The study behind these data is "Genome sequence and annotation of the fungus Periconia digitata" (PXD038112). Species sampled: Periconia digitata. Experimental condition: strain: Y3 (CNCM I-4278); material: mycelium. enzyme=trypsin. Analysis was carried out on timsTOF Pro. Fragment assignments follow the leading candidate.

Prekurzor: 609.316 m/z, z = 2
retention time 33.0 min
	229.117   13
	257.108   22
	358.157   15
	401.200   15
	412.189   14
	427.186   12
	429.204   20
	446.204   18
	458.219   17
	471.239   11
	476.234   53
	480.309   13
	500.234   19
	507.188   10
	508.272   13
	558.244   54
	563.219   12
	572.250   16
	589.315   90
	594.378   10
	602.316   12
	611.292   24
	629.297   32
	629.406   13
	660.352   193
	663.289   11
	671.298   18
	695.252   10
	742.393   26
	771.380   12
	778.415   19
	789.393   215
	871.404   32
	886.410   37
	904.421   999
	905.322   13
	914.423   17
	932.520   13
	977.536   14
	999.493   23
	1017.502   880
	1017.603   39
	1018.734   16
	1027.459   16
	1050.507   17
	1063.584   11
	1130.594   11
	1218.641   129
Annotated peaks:
ion	m/z
y4	476.234
y5 +L	589.315
y6 +A	660.352
y7 +E	789.393
y8 +D	904.421
y9 +I	1017.502
y10 +L	1130.594
b7	742.393
y4-H2O	458.219
y7-H2O	771.380
y8-H2O	886.410
y9-H2O	999.493
int(ID)	229.117
int(IDE)	358.157
int(LIDE)	471.239
Peptide call: SLIDEALEEAK, secure
Calculated monoisotopic mass: 1216.6187 Da | Bonds covered: 7 of 10 | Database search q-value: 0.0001 | Protein: MTHFR SAM-binding regulatory domain-containing protein (PDIGIT_LOCUS2486, A0A9W4XF11) | Taxon: Periconia digitata | Measured neutral mass: 1216.617 Da | Order not shown by the fragments: E8-K11